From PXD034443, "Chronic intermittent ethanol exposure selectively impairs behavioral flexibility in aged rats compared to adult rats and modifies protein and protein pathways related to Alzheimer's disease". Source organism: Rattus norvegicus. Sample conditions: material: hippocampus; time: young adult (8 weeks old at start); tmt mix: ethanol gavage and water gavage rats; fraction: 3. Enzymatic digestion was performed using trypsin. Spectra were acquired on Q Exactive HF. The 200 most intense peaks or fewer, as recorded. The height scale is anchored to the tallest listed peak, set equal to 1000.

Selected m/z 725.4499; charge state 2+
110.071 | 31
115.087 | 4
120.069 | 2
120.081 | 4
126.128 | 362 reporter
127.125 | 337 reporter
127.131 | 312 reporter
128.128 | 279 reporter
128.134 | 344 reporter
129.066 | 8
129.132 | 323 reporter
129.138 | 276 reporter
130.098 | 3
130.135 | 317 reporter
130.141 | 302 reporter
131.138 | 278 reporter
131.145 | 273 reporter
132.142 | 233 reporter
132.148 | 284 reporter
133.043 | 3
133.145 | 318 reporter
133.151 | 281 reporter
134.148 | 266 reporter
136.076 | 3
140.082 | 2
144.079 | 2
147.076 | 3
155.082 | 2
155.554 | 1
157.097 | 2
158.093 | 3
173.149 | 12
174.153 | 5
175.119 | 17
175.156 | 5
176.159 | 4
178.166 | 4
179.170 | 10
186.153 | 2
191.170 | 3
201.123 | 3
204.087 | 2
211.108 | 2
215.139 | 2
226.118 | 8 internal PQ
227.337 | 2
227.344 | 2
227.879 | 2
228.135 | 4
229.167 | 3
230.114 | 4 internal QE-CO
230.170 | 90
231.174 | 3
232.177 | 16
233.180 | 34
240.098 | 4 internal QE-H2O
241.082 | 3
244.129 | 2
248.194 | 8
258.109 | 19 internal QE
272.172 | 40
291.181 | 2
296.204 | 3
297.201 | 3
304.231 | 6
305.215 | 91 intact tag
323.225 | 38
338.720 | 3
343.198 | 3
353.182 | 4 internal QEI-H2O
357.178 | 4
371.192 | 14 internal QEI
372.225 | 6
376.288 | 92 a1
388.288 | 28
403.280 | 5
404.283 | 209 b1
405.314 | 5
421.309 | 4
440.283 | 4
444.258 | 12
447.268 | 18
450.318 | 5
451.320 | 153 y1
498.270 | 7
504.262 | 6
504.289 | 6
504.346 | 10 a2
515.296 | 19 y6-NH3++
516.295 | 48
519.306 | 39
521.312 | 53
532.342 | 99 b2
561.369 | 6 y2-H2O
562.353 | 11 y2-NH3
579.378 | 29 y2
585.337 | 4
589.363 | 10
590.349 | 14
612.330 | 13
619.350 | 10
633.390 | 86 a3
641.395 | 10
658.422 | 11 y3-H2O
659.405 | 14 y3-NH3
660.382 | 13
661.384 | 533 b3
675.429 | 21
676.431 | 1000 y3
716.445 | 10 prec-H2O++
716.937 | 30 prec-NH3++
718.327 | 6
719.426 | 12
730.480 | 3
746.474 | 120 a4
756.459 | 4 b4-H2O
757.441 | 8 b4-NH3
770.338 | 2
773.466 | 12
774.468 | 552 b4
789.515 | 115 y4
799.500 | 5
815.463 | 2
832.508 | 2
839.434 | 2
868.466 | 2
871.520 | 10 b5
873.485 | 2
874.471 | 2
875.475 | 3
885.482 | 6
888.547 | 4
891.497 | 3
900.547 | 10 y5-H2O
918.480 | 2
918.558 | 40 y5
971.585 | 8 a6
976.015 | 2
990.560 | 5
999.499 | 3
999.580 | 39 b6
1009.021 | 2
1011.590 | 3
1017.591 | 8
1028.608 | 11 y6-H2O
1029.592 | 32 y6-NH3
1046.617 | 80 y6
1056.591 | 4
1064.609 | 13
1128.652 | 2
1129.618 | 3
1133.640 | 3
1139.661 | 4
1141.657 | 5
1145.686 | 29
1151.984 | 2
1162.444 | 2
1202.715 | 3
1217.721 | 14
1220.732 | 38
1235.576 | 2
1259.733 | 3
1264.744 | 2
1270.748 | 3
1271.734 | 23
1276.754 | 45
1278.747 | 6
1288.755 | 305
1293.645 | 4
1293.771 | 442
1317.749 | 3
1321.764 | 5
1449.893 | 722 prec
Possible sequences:
1. [TMTpro]-VQEIPQK[TMTpro] 99%
PTMs: a TMTpro tag on the N-terminus and a TMTpro tag on K7; Monoisotopic mass: 1448.8848 Da; Matched intensity: 83%; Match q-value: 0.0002; From protein: GDP-mannose 4,6 dehydratase (Gmds, F7FFK9); Location: 162-168; Stretches of unproven order: none